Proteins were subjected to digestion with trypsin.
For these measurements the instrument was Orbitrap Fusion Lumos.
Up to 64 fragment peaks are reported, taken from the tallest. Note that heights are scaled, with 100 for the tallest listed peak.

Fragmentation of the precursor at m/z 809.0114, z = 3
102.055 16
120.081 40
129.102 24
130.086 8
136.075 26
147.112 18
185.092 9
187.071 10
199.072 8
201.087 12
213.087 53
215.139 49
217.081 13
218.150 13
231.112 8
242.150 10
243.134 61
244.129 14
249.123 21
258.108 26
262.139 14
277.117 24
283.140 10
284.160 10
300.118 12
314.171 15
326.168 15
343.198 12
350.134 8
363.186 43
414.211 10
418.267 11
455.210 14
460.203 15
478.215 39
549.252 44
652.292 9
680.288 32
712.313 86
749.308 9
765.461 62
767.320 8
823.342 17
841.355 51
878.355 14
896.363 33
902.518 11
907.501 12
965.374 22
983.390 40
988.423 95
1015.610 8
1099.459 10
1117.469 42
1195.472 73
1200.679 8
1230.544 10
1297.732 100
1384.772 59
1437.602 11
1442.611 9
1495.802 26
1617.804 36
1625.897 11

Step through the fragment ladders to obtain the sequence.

The 3+ precursor ion, m/z 809.0114, has neutral mass 2424.012 Da.

y series (read from the C-terminus; start 19.018, water plus a proton):
y1 147.112: +128.094 = K
y2 262.139: +115.027 = D
y3 363.186: +101.047 = T
y4 478.215: +115.029 = D
y5 549.252: +71.037 = A
y6 712.313: +163.061 = Y
y7 841.355: +129.042 = E
y8 988.423: +147.068 = F
y9 1117.469: +129.046 = E
y10 1230.544: +113.075 = L/I
Mass difference, last y ion to MH+: 1194.48 = an open gap

Here is the b series, read from the N-terminus and starting from a proton (1.007):
b2 244.129: +243.122 = a gap that could be D + K, or R + S
b4 460.203: +216.074 = a gap that could be D + T, or E + S
b6 680.288: +220.085 = a gap that could be G + Y
b7 767.320: +87.032 = S
b8 896.363: +129.043 = E
b9 983.390: +87.027 = S
b11 1195.472: +212.082 = a gap that could be D + P
b13 1437.602: +242.130 = a gap that could be E + L/I, or K + N

Result: [gap 243.122][gap 216.074][gap 220.085]SES[gap 212.082]LEFEYADTDK, incomplete where a mass is shown. L is written for L/I.

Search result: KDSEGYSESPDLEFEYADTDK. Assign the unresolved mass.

Gap 243.122 -> KD (243.122)
Gap 216.074 -> SE (216.075)
Gap 220.085 -> GY (220.085)
Gap 212.082 -> PD (212.080)
Total: 2424.013 Da calculated, 2424.012 Da from the precursor.

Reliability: 99%
What each peak is: 102.055 (imm. E); 120.081 (imm. F); 129.102 (y1-18); 130.086 (y1-17); 136.075 (imm. Y); 147.112 (y1); 185.092 (internal-SP); 187.071 (internal-EG); 199.072 (internal-SE-18); 213.087 (internal-PD); 215.139 (internal-LE-28); 217.081 (internal-SE); 243.134 (internal-LE); 244.129 (b2); 249.123 (internal-EF-28); 262.139 (y2); 277.117 (internal-EF); 300.118 (internal-SPD); 326.168 (internal-PDL); 350.134 (internal-EGY); 363.186 (y3); 455.210 (internal-PDLE); 460.203 (b4); 478.215 (y4); 549.252 (y5); 652.292 (a6); 680.288 (b6); 712.313 (y6); 749.308 (b7-18); 767.320 (b7); 823.342 (y7-18); 841.355 (y7); 878.355 (b8-18); 896.363 (b8); 965.374 (b9-18); 983.390 (b9); 988.423 (y8); 1099.459 (y9-18); 1117.469 (y9); 1195.472 (b11); 1230.544 (y10); 1437.602 (b13)